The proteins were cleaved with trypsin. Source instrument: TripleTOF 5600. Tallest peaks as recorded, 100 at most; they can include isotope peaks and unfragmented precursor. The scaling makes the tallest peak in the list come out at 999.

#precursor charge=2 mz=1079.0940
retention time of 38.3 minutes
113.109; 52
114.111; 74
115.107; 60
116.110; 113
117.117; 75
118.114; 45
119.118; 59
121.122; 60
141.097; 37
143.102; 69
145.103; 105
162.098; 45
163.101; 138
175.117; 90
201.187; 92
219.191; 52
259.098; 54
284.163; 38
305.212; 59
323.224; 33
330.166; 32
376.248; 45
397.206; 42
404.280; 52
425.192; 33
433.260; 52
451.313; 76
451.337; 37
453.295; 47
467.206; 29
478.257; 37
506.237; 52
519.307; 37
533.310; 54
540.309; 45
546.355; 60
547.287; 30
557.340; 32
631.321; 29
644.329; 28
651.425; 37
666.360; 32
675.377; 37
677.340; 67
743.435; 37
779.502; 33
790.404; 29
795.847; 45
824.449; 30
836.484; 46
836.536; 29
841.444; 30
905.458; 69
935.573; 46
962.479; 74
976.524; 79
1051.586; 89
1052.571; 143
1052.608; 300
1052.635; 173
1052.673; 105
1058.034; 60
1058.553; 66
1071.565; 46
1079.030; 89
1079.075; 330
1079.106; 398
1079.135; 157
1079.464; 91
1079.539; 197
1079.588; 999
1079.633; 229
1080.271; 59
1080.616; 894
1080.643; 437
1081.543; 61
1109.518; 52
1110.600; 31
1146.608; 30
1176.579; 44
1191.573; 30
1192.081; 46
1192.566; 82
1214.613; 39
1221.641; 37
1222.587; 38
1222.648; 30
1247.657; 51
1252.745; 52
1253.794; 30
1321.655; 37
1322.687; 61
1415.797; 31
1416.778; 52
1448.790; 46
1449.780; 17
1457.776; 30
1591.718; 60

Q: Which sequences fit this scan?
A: [iTRAQ8plex]-QEDIDGFLVGGASLK[iTRAQ8plex] - 99%

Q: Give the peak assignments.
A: 113.109 = tag reporter | 114.111 = tag reporter | 115.107 = tag reporter | 116.110 = tag reporter | 117.117 = tag reporter | 118.114 = tag reporter | 119.118 = tag reporter | 121.122 = tag reporter | 305.212 = cleaved tag | 433.260 = b1 | 451.313 = y1 | 651.425 = y3 | 675.377 = y11-H2O²⁺ | 677.340 = b3 | 779.502 = y5 | 790.404 = b4 | 836.536 = y6 | 905.458 = b5 | 935.573 = y7 | 962.479 = b6 | 1079.106 = precursor²⁺ | 1081.543 = a7 | 1109.518 = b7 | 1222.587 = b8 | 1252.745 = y10 | 1321.655 = b9